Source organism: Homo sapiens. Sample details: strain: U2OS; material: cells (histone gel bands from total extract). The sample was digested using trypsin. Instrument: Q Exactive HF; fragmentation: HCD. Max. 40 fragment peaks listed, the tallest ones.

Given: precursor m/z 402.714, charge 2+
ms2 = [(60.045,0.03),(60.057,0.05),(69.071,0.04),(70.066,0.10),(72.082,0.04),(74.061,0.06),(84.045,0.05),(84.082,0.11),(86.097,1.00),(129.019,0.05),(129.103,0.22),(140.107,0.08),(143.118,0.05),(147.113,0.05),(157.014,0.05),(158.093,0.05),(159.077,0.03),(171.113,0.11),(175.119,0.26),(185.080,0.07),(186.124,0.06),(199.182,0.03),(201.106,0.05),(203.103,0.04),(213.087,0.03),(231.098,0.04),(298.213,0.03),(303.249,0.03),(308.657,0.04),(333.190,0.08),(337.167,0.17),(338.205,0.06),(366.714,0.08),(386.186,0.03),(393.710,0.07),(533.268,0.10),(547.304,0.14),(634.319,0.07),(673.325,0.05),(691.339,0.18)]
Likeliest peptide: IGTEAGTR (0.99)
Modified residues: none
Elemental formula: C32H57N11O13
Bonds covered: 5 of 7
Precursor neutral mass: 803.413 Da
Order taken from the database: E4-A5, G6-T7
Explained peaks: imm(T) (74.061) | imm(E-H2O) (84.045) | imm(L/I) (86.097) | a2 (143.118) | y1-NH3 (158.093) | int GT (159.077) | b2 (171.113) | y1 (175.119) | int TE-CO (203.103) | int TE-H2O (213.087) | int TE (231.098) | y6-H2O^2+ (308.657) | y3 (333.190) | y7-H2O^2+ (337.167) | precursor-H2O^2+ (393.710) | y5 (533.268) | y6 (634.319) | y7-H2O (673.325) | y7 (691.339)